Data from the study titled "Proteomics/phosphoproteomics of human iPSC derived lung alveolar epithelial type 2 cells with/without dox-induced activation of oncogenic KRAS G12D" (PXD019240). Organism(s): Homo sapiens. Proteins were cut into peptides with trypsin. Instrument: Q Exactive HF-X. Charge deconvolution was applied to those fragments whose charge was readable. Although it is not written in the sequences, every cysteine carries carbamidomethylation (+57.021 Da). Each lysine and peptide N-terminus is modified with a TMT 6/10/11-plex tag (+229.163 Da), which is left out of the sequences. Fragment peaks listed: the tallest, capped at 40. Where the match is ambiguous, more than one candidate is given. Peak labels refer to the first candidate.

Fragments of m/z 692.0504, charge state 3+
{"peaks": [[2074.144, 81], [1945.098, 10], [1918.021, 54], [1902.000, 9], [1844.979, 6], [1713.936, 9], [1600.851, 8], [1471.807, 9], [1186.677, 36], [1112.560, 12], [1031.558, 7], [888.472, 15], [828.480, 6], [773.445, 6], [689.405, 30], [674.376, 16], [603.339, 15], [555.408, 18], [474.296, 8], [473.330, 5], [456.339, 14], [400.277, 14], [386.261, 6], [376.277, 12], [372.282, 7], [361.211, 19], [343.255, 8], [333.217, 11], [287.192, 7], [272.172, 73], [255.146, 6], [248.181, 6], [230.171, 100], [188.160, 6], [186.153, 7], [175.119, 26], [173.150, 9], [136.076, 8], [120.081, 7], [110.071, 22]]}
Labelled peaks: y4 689.405 | y8 1186.677 | y11 +AVD 1471.807 | y12 +E 1600.851 | y13 +I 1713.936 | b1 +M 361.211 | b2 +I 474.296 | b3 +E 603.339 | b4 +A 674.376 | b5 +V 773.445 | b6 +D 888.472 | y5-NH3 828.480 | a1 333.217 | p 2074.144 | intact tag 230.171
Suggested sequence: MIEAVDNNLRPKSE (confidence 99%)
Modifications: only the fixed ones
Precursor mass error: -0.0 ppm
Explained intensity: 51%
Backbone bonds with an ion: 7 of 13
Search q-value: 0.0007
From protein: Anoctamin-6 (ANO6, Q4KMQ2)
Protein's organism: Homo sapiens
Precursor neutral mass: 2073.129 Da
Order taken from the database: N7-R10, P11-E14